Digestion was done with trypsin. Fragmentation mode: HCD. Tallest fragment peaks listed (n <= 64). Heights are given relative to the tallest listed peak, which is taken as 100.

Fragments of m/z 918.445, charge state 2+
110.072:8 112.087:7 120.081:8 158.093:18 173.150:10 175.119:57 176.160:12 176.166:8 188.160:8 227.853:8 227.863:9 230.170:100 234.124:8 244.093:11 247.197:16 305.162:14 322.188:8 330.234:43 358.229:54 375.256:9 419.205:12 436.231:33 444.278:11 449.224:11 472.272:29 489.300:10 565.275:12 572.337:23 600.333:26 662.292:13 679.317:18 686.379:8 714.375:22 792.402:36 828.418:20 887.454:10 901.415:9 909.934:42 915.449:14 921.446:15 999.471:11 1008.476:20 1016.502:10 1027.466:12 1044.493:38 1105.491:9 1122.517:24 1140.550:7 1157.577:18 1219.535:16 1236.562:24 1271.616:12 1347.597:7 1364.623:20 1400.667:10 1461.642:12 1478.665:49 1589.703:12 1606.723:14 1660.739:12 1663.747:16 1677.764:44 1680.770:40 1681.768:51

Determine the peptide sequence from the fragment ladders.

The 2+ precursor ion, m/z 918.445, has neutral mass 1834.875 Da.

y series from the C-terminal end, starting value H2O + H+ (19.018):
y1 175.119: +156.101 = R
y2 322.188: +147.069 = F
y3 436.231: +114.043 = N
y4 565.275: +129.044 = E
y5 679.317: +114.042 = N
y6 792.402: +113.085 = L/I
y7 921.446: +129.044 = E
y8 1008.476: +87.030 = S
y9 1122.517: +114.041 = N
y10 1236.562: +114.045 = N
y11 1364.623: +128.061 = Q
y12 1478.665: +114.042 = N
Difference between MH+ and the last y ion: 357.22 = Q with the terminal +229.16

Beginning at a proton (1.007), read the b ions from the N-terminus:
b1 358.229: +357.222 = Q with the terminal +229.16
b2 472.272: +114.043 = N
b3 600.333: +128.061 = Q
b4 714.375: +114.042 = N
b5 828.418: +114.043 = N
b6 915.449: +87.031 = S
b7 1044.493: +129.044 = E
b8 1157.577: +113.084 = L/I
b9 1271.616: +114.039 = N
b10 1400.667: +129.051 = E
Going from the last b ion to the whole peptide (MH+ minus water): 417.21 = a gap of unknown composition

We match the spectrum to (tmt)-QNQNNSELNENFR, calculated mass 1834.876 Da. The masses do not tell L from I, so that choice is not read from the ladders.

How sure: almost certain, 99%
Ion assignments: 175.119 = y1; 322.188 = y2; 436.231 = y3; 565.275 = y4; 679.317 = y5; 792.402 = y6; 921.446 = y7; 1008.476 = y8; 1122.517 = y9; 1236.562 = y10; 1364.623 = y11; 1478.665 = y12; 358.229 = b1; 472.272 = b2; 600.333 = b3; 714.375 = b4; 828.418 = b5; 915.449 = b6; 1044.493 = b7; 1157.577 = b8; 1271.616 = b9; 1400.667 = b10; 158.093 = y1-NH3; 305.162 = y2-NH3; 419.205 = y3-NH3; 662.292 = y5-NH3; 1105.491 = y9-NH3; 1219.535 = y10-NH3; 1347.597 = y11-NH3; 1461.642 = y12-NH3; 1027.466 = b7-NH3; 1140.550 = b8-NH3; 330.234 = a1; 444.278 = a2; 572.337 = a3; 686.379 = a4; 887.454 = a6; 1016.502 = a7; 909.934 = parent-NH3^2; 244.093 = int NE; 112.087 = Imm-R-NH3; 120.081 = Imm-F; 230.170 = whole tag